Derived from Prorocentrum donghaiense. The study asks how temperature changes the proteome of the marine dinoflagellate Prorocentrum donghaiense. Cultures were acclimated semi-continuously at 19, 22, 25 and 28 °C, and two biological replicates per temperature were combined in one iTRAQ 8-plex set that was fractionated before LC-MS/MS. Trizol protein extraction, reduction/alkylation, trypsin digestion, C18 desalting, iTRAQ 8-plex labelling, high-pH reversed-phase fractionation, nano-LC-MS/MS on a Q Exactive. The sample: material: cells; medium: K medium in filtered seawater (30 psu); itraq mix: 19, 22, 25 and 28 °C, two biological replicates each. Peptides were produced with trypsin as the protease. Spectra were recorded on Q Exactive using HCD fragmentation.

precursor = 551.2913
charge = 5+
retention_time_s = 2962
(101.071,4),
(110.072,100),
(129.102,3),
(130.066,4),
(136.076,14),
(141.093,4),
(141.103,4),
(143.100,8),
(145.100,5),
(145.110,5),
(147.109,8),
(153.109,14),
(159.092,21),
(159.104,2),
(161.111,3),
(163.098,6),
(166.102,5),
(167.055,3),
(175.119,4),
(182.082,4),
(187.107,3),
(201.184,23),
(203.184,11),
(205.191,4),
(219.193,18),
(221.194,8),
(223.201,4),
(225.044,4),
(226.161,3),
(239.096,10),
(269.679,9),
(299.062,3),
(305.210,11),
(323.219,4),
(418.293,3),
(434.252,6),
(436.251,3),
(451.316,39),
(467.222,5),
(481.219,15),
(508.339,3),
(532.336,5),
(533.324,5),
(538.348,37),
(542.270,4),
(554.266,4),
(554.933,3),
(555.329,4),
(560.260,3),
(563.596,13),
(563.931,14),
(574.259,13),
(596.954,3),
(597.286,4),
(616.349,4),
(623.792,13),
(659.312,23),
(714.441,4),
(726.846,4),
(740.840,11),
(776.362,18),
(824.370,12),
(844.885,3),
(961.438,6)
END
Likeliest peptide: (itraq8)-MDASDHWVAYAHVIGGTVSK(itraq8) (prob. 0.99)
Modified residues: an iTRAQ 8-plex tag on the N-terminus and an iTRAQ 8-plex tag on K20; Formula: C109[13C]14H190N32[15N]2O35S; Monoisotopic mass: 2751.4264 Da; Error: -2.3 ppm; Bond coverage: 11 of 19; From protein: Flavodoxin-like domain-containing protein (PCOR1329_LOCUS44057, A0ABN9U125); Order not fixed by the main ion series: D2-D5, V13-V18
Explained peaks: imm H at 110.072, imm Y at 136.076, imm W at 159.092, internal VS at 187.107, y1^2+ at 226.161, y2^2+ at 269.679, whole tag at 305.210, b1 at 436.251, y1 at 451.316, b6^2+ at 481.219, y2 at 538.348, b12^3+ at 563.596, b12^3+ 13C at 563.931, b7^2+ at 574.259, b8^2+ at 623.792, b9^2+ at 659.312, b10^2+ at 740.840, b11^2+ at 776.362, b5 at 824.370, b12^2+ at 844.885, b6 at 961.438